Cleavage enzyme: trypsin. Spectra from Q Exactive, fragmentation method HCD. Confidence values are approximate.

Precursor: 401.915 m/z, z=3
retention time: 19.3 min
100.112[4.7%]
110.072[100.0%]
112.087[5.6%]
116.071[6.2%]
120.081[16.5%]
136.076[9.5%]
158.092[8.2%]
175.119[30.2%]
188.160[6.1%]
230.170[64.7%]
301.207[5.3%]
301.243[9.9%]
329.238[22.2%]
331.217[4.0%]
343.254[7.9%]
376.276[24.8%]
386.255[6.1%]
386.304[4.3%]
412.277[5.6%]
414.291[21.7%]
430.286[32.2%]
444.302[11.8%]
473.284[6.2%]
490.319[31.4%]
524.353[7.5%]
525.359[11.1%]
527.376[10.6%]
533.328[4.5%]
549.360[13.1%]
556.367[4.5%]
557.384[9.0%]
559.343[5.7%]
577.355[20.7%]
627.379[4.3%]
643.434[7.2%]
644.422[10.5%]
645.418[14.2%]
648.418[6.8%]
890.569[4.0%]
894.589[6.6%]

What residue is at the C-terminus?
K (lysine).

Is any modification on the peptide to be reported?
Yes: a TMT 6/10/11-plex tag on the N-terminus and a TMT 6/10/11-plex tag on K7.

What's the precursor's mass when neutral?
In daltons, 1202.723, from (m/z − 1.00728) × 3.

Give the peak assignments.
376.276 y(1)+; 577.355 y(4)+; 343.254 b(1)+; 490.319 b(2)+; 627.379 b(3)+; 473.284 y(3)-NH3+; 559.343 y(4)-H2O+; 110.072 immonium H; 120.081 immonium F; 230.170 cleaved tag

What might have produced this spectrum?
#1 [TMT6plex]-LFHSGGK[TMT6plex]	probable

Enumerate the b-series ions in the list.
b1, b2 and b3.

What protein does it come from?
Platelet-activating factor acetylhydrolase IB subunit beta (PAFAH1B1, P43034), residues 345 to 351.